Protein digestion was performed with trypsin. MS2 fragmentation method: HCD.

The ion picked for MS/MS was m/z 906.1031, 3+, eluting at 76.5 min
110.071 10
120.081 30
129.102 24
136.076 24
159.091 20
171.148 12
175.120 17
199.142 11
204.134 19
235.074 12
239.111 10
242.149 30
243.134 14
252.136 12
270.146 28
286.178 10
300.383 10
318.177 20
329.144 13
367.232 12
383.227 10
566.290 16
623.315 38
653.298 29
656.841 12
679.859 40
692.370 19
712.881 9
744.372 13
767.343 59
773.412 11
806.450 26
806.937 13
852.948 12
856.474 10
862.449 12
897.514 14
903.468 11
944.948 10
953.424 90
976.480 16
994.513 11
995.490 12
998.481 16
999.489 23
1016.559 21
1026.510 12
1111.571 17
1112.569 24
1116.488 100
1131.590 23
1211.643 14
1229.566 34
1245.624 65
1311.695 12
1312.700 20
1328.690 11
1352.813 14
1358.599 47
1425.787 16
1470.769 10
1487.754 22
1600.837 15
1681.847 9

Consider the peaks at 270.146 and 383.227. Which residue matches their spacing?
They sit 113.081 apart, and that matches leucine or isoleucine (L/I) (residue mass 113.084).

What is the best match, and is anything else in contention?
[Acetyl]-NIITHAPNLDNIELYWNSYNNR
Estimated confidence: 0.99
Not ruled out: none close

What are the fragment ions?
  110.071 immonium H
  136.076 immonium Y
  159.091 immonium W
  175.120 y1
  242.149 a2
  243.134 int. IE
  252.136 b2-H2O
  270.146 b2
  383.227 b3
  566.290 b10²⁺
  623.315 b11²⁺
  653.298 y5
  679.859 b12²⁺
  692.370 b6
  744.372 b13²⁺
  767.343 y6
  903.468 b8
  953.424 y7
  1016.559 b9
  1116.488 y8
  1131.590 b10
  1229.566 y9
  1245.624 b11
  1358.599 y10
  1487.754 b13
  1600.837 b14

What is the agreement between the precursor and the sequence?
Calculated m/z 906.1087 implies an error of -6.1 ppm.

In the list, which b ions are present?
b2, b3, b6, b8, b9, b10, b11, b12, b13 and b14.

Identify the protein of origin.
Protein NDRG2 (NDRG2, Q9UN36), residues 219 to 240.

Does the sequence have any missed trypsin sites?
No missed cleavages.